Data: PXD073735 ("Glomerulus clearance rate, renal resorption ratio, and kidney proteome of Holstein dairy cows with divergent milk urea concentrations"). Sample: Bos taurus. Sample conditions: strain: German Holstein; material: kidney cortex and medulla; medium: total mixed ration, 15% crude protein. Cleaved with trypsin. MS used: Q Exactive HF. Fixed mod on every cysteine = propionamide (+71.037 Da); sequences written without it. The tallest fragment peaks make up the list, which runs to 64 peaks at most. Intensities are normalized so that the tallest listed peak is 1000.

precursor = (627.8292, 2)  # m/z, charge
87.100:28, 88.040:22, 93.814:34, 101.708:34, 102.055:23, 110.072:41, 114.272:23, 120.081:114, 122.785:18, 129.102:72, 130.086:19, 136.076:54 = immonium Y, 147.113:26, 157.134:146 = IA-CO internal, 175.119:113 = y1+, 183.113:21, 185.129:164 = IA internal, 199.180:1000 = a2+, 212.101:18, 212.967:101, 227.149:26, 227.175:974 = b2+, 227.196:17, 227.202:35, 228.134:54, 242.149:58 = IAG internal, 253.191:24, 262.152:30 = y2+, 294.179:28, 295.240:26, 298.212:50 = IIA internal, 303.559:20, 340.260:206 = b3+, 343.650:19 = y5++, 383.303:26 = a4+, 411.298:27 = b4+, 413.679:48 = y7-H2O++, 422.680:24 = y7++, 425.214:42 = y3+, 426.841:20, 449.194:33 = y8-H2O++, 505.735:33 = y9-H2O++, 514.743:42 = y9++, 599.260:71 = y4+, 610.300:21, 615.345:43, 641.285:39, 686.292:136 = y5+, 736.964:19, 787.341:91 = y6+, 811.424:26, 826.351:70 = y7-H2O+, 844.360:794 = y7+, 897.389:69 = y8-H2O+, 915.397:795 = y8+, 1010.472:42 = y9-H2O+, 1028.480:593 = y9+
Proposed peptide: LIIAGTSCYSR (near certain)
Mods: only the fixed ones
Calculated monoisotopic mass: 1253.6438 Da
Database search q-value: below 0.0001
Protein match: Serine hydroxymethyltransferase, cytosolic (SHMT1, Q5E9P9)
Taxon: Bos taurus
Measured neutral mass: 1253.644 Da
Residues whose order the peaks leave open: none